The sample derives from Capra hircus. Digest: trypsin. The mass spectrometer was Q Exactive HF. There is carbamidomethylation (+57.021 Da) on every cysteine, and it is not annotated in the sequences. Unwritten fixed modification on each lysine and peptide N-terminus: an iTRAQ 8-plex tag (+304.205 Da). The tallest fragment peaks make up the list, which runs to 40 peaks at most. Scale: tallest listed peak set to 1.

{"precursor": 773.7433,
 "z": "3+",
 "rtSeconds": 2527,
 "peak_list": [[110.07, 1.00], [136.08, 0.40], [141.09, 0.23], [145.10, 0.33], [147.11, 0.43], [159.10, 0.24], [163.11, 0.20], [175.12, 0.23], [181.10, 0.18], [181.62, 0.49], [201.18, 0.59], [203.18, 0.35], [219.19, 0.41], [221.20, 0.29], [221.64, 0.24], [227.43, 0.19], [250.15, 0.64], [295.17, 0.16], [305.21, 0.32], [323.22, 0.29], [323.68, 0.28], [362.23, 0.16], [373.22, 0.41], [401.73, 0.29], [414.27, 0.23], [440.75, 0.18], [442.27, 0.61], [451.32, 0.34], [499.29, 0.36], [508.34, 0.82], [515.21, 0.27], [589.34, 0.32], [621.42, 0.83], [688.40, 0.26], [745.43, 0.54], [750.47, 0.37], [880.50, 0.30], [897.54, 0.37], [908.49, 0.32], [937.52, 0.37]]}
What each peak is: -
ID: none found
Observed mass: 2318.208 Da